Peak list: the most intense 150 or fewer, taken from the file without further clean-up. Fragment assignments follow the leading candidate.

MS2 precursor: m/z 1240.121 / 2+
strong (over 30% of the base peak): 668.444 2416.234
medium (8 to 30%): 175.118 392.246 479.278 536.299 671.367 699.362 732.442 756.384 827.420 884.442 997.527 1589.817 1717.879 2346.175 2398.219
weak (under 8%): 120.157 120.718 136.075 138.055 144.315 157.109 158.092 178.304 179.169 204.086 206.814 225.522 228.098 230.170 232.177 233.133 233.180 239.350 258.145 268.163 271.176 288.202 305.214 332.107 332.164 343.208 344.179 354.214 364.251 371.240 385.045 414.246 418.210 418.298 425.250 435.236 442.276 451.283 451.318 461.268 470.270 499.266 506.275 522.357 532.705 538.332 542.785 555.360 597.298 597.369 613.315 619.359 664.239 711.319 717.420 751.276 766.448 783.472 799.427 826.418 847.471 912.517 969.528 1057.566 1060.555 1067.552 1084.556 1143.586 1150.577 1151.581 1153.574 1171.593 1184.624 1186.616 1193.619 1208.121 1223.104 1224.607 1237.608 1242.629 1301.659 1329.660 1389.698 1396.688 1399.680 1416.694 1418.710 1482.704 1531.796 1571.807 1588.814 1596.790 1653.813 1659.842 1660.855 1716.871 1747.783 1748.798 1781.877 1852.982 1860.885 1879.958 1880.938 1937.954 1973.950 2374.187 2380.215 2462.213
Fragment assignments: 175.12 is y1 | 288.20 is y2 | 435.24 is y3 | 506.28 is y4 | 619.36 is y5 | 732.44 is y6 | 847.47 is y7 | 1150.58 is y10 | 1237.61 is y11 | 1482.70 is y14 | 392.25 is b1 | 479.28 is b2 | 536.30 is b3 | 699.36 is b4 | 756.38 is b5 | 827.42 is b6 | 884.44 is b7 | 997.53 is b8 | 1084.56 is b9 | 1171.59 is b10 | 1242.63 is b11 | 1329.66 is b12 | 1416.69 is b13 | 1747.78 is b16 | 1860.89 is b17 | 1973.95 is b18 | 157.11 is y1-H2O | 158.09 is y1-NH3 | 271.18 is y2-NH3 | 371.24 is y3-CH4SO | 418.21 is y3-NH3 | 442.28 is y4-CH4SO | 555.36 is y5-CH4SO | 668.44 is y6-CH4SO | 783.47 is y7-CH4SO | 912.52 is y8-CH4SO | 1418.71 is y14-CH4SO | 1531.80 is y15-CH4SO | 1588.81 is y16-CH4SO | 1659.84 is y17-CH4SO | 1716.87 is y18-CH4SO | 461.27 is b2-H2O | 1153.57 is b10-H2O | 1224.61 is b11-H2O | 364.25 is a1 | 451.28 is a2 | 671.37 is a4 | 799.43 is a6 | 969.53 is a8 | 1301.66 is a12 | 1208.12 is precursor-CH4SO++ | 258.15 is int. GLS | 332.11 is int. SED | 332.16 is int. LAM[Oxidation] | 136.08 is immonium Y | 305.21 is cleaved tag
Potential peptides:
* [TMTpro]-SSGYGAGLSSASSSEDILAM[Oxidation]LR	0.99
PTMs: a TMTpro tag on the N-terminus and oxidation on M20; Calculated monoisotopic mass: 2478.2233 Da; Matched intensity: 54%; From protein: Collagen alpha-1(XVII) chain (Col17a1, Q07563); Location: 1058-1079; Organism: Mus musculus; Precursor neutral mass: 2478.227 Da; Residues whose order the peaks leave open: S14-E15

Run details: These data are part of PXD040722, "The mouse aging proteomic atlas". Source species: Mus musculus. Sample details: strain: C57BL/6J; genotype: wild type; mixed in run: ages 6, 15, 24 and 30 months. Proteolytic enzyme: trypsin. MS/MS acquired on Orbitrap Fusion Lumos.